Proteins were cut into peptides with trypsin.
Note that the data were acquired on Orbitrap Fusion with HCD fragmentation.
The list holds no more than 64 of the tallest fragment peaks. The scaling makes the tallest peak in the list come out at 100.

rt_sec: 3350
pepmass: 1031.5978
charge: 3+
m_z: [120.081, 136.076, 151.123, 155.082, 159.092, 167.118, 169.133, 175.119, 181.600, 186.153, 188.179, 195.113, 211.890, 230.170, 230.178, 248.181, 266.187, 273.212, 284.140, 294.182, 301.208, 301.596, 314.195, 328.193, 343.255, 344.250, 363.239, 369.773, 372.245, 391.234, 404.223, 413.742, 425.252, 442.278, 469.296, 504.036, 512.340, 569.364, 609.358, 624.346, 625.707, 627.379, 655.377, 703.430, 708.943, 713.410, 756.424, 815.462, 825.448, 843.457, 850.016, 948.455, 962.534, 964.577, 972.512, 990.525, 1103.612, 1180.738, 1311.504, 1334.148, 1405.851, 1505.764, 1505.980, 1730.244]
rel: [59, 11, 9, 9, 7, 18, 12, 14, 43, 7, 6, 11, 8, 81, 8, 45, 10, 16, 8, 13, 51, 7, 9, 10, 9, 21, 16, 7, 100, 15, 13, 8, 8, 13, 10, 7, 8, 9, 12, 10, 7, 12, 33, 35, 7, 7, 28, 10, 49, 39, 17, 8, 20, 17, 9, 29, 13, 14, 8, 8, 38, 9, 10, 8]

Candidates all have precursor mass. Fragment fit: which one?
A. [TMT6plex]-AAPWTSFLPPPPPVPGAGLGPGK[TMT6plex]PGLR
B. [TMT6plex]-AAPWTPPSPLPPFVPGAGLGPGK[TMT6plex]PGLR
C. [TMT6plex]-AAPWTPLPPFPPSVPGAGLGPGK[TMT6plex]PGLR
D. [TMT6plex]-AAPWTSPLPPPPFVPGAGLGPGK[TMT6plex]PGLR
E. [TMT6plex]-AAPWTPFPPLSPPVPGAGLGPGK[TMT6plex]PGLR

Choice A, [TMT6plex]-AAPWTSFLPPPPPVPGAGLGPGK[TMT6plex]PGLR. Matched b and y fragment ions: 14 for A, 10 for B, 10 for C, 11 for D and 11 for E.

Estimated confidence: very high
Matched peaks:
immonium F: 120.081
PG internal: 155.082
immonium W: 159.092
PP-CO internal: 167.118
y1: 175.119
PP internal: 195.113
tag ion: 230.170
a1: 273.212
PW internal: 284.140
PPV internal: 294.182
b1: 301.208
a2: 344.250
b2: 372.245
PPPV internal: 391.234
y4-NH3: 425.252
y4: 442.278
b3: 469.296
PGK[TMT6plex] internal: 512.340
GPGK[TMT6plex] internal: 569.364
a4: 627.379
b4: 655.377
y13(2+): 703.430
b5: 756.424
a6: 815.462
b6-H2O: 825.448
b6: 843.457
y16(2+): 850.016
a7: 962.534
b7-H2O: 972.512
b7: 990.525
b8: 1103.612
y10: 1180.738
y13: 1405.851